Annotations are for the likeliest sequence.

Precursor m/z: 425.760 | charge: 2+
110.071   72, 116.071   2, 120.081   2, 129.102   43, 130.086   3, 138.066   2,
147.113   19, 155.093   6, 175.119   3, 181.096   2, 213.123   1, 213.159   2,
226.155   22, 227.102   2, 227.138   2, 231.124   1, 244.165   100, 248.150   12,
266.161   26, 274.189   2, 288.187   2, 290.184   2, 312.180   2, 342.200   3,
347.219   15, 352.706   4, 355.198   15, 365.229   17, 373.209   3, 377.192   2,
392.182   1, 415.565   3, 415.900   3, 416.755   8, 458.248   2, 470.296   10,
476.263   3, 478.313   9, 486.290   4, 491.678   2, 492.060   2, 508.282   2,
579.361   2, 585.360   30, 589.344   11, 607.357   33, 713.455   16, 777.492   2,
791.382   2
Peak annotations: immonium H at 110.071; y(1)-18 at 129.102; y(1)-17 at 130.086; y(1) at 147.113; internal-VI at 213.159; y(2)-18 at 226.155; internal-EP at 227.102; y(2)-17 at 227.138; y(2) at 244.165; b(2)-18 at 248.150; b(2) at 266.161; internal-VIE at 342.200; b(3)-18 at 347.219; b(6)(2+) at 352.706; y(3)-18 at 355.198; b(3) at 365.229; y(3) at 373.209; p-18(2+) at 416.755; internal-KVIE at 470.296; b(4) at 478.313; y(4) at 486.290; a(5) at 579.361; y(5) at 585.360; b(5)-18 at 589.344; b(5) at 607.357; y(6) at 713.455
Proposed peptide: HKVIEPK, 99%
Modifications: none
Chemical formula: C39H67N11O10
Theoretical neutral mass: 849.5072 Da
Explained intensity: 90%
Source protein: Methanethiol oxidase (SELENBP1, Q13228)
Taxon: Homo sapiens
Stretches of unproven order: none

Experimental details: Organism of origin: Homo sapiens. Note that fragmentation was by HCD.